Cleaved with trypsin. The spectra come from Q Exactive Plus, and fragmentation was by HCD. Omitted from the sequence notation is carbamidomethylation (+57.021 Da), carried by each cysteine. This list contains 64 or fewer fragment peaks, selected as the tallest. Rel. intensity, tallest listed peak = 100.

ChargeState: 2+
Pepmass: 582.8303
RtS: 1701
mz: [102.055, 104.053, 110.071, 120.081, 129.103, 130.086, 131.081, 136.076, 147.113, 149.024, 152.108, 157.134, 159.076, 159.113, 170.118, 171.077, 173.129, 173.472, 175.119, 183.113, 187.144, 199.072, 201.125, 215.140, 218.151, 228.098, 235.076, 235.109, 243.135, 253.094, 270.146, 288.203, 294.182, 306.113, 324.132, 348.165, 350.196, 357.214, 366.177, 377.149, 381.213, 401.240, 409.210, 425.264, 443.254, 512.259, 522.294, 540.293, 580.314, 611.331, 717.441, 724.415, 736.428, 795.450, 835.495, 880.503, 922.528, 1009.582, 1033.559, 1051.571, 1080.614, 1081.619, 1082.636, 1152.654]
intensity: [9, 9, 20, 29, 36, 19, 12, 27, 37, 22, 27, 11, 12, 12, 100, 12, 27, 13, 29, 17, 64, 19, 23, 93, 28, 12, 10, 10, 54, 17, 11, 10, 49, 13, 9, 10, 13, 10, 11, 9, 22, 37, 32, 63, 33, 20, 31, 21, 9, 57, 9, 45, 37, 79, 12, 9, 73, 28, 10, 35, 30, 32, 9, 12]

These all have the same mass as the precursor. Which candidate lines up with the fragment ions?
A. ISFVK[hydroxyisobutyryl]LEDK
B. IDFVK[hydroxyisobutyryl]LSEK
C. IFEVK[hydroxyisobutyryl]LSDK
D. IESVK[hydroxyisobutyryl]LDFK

Choose D, IESVK[hydroxyisobutyryl]LDFK. Looking at matched b and y ions, we get 3 for A, 2 for B, 2 for C and 9 for D.

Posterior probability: 90%
Marked peaks: 147.113 = y1; 294.182 = y2; 409.210 = y3; 522.294 = y4; 736.428 = y5; 835.495 = y6; 922.528 = y7; 1051.571 = y8; 243.135 = b2; 129.103 = y1-H2O; 130.086 = y1-NH3; 1033.559 = y8-H2O; 215.140 = a2; 401.240 = int(SVK[hydroxyisobutyryl]); 443.254 = int(K[hydroxyisobutyryl]LD); 102.055 = immonium E; 120.081 = immonium F